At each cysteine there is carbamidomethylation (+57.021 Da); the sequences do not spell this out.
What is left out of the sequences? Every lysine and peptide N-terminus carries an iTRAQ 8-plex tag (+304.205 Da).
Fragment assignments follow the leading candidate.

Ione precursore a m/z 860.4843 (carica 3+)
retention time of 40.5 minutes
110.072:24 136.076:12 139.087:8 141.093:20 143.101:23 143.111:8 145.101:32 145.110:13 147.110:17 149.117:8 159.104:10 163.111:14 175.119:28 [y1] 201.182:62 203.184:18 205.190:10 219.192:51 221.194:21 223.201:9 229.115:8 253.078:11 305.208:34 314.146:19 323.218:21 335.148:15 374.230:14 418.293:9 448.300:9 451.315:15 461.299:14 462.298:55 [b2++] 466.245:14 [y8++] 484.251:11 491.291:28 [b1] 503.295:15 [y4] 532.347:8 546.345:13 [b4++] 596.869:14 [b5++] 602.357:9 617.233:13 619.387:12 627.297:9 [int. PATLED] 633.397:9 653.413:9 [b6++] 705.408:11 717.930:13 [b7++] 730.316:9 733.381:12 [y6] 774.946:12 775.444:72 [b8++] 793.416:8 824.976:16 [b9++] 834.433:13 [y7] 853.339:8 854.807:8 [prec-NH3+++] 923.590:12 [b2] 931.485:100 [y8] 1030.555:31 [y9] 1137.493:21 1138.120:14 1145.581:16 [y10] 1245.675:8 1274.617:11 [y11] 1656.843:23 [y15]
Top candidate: WKPATLEDVPTTETINR (confidence 0.99)
Calculated monoisotopic mass: 2578.4216 Da
Explained intensity: 43%
Backbone bonds with an ion: 12 of 16
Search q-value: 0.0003
Organism: Penaeus vannamei
Residues the ladder does not order: P3-A4, T12-E13, T14-N16

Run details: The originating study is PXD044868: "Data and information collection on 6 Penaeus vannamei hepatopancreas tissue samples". The biological source of the sample is Penaeus vannamei. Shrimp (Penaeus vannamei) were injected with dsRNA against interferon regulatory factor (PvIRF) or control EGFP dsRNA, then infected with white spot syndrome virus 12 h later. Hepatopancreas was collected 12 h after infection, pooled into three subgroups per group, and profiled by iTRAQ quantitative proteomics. Conditions of this sample: material: hepatopancreas; treatment: white spot syndrome virus infection; time: 12 h post infection. Enzyme: trypsin. MS used: Q Exactive HF.